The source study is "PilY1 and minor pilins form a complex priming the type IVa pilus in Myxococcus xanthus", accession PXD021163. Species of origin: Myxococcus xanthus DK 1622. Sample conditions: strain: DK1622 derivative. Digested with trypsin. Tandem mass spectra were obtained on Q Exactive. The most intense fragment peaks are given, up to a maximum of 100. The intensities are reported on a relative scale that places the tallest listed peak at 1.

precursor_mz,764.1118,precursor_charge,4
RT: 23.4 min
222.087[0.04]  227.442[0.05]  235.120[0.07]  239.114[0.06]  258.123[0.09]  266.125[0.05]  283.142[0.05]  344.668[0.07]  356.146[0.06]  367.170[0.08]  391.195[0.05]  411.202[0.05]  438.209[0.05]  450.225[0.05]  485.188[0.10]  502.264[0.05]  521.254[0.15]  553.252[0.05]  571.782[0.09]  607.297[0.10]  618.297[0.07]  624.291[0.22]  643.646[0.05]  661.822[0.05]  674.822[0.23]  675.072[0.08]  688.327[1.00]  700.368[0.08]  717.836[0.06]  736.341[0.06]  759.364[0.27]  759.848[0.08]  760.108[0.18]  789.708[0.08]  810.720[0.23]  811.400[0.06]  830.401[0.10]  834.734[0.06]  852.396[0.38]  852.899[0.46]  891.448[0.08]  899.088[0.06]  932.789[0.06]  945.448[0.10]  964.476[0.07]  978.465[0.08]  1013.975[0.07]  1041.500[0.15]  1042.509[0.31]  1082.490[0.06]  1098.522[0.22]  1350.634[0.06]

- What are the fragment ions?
  391.20 → y3
688.33 → y6
344.67 → y6++
759.36 → y7
830.40 → y8
1041.50 → y10
521.25 → y10++
1098.52 → y11
618.30 → y12++
852.40 → y16++
810.72 → y23+++
899.09 → y26+++
932.79 → y27+++
258.12 → b2
553.25 → b5
624.29 → b6
891.45 → b9
571.78 → b11++
607.30 → b12++
1350.63 → b13
978.47 → b18++
759.85 → parent-NH3++++
235.12 → int. HP
239.11 → int. TH
266.13 → int. HGA
283.14 → int. PNA
367.17 → int. ATHG
852.90 → y16++ 13C

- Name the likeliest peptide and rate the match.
  WATHGAPAVHNAHPHFSHGPNAAPAETDR
Confidence in the match: 99%
Also possible: none

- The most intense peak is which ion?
  m/z 688.327: y6, the last 6 residues (PAETDR), charge 1+.

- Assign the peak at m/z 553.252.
  m/z 553.252 is identified as b5, representing the first 5 residues (WATHG), charge 1+.

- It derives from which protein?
  Glutamine--fructose-6-phosphate aminotransferase [isomerizing] (glmS, Q1DF02), residues 81 to 109.